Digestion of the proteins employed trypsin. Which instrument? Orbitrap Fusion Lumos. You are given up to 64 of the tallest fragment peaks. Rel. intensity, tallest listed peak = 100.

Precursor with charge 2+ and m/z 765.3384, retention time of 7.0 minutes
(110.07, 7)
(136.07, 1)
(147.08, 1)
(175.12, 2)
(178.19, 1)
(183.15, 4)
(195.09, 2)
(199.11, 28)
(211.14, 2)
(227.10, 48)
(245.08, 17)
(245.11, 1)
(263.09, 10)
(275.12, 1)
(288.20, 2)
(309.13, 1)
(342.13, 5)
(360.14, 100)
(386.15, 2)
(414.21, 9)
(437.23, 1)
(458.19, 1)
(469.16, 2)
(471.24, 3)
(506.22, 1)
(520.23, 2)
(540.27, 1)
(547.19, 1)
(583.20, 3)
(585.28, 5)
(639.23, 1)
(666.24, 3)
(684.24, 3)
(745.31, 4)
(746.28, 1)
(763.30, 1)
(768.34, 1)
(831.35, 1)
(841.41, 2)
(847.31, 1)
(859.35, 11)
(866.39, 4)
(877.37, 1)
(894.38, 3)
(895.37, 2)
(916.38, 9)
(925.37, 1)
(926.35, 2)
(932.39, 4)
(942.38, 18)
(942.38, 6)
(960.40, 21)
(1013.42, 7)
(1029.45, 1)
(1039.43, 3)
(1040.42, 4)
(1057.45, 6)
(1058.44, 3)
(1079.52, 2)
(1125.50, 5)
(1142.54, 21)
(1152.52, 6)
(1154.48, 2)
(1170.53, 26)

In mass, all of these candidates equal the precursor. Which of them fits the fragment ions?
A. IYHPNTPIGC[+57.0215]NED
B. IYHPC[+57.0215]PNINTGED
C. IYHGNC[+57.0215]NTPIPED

Option C, IYHGNC[+57.0215]NTPIPED. Matched b and y ions per candidate: 2 for A, 3 for B and 10 for C.

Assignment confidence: secure
Ion assignments: y2 at 263.09; y3 at 360.14; b3 at 414.21; b4 at 471.24; b5 at 585.28; b6 at 745.31; b7 at 859.35; b8 at 960.40; b9 at 1057.45; b10 at 1170.53; y2-H2O at 245.08; y3-H2O at 342.13; y7-NH3 at 768.34; b8-H2O at 942.38; b9-H2O at 1039.43; b9-NH3 at 1040.42; b9-H2O 2+ at 520.23; b10-H2O at 1152.52; a7 at 831.35; a10 at 1142.54; PI-CO internal at 183.15; HG internal at 195.09; TP internal at 199.11; PI internal at 211.14; PE internal at 227.10; HGN internal at 309.13; HGNC[+57.0215] internal at 469.16; imm H at 110.07; imm Y at 136.07